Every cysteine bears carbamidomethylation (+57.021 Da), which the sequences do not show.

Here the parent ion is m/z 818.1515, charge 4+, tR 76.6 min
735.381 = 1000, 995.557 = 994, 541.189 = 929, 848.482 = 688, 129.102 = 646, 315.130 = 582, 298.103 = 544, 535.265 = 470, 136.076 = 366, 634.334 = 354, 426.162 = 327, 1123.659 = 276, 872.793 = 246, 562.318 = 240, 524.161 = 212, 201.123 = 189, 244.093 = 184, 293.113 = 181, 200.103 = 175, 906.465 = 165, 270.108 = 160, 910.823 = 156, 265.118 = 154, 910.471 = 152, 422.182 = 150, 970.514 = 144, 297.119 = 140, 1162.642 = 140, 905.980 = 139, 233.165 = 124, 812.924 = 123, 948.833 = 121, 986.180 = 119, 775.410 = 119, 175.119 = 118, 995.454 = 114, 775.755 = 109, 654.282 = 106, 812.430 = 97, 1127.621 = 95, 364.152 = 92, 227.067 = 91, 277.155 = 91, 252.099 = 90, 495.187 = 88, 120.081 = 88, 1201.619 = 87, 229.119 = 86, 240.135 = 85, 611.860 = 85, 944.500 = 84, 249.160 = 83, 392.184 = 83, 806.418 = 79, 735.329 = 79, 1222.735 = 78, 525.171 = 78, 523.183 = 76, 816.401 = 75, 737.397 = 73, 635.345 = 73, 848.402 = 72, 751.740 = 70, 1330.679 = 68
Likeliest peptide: (pyro)-QDAQDLYEAGEKKWGTDEVKFLTVLCSR (prob. 0.99)
Modifications: cyclisation to pyroglutamate on the N-terminus; Molecular formula: C144H221N37O48S; Intensity explained: 57%; Measured neutral mass: 3268.577 Da; Stretches of unproven order: Q1-D2, Y7-E8, A9-W14, G15-E18, K20-L22, C26-S27
Assignments: imm. F 120.08, imm. Y 136.08, y(1) 175.12, AQ internal 200.10, TV internal 201.12, b(2) 227.07, DL internal 229.12, QD internal 244.09, LY-CO internal 249.16, YE-CO internal 265.12, a(3) 270.11, LY internal 277.16, YE internal 293.11, b(3) 298.10, DAQ internal 315.13, YEA internal 364.15, DLY internal 392.18, y(3) 422.18, b(4) 426.16, b(5)-H2O 523.18, b(5)-NH3 524.16, y(4) 535.27, b(5) 541.19, y(9)²⁺ 562.32, y(10)²⁺ 611.86, y(5) 634.33, b(6) 654.28, y(6) 735.38, y(20)³⁺ 775.41, y(14)²⁺ 812.92, y(23)³⁺ 910.47

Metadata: In terms of species, the sample is from Homo sapiens. Experimental condition: clinical group: histologically normal; time: fetal; material: gut; extract: basic reversed-phase peptide fractionation; method: basic reversed-phase fractionation, LTQ Orbitrap Elite; fraction: 16. Peptides were generated by digestion with trypsin. Tandem mass spectra were obtained by HCD.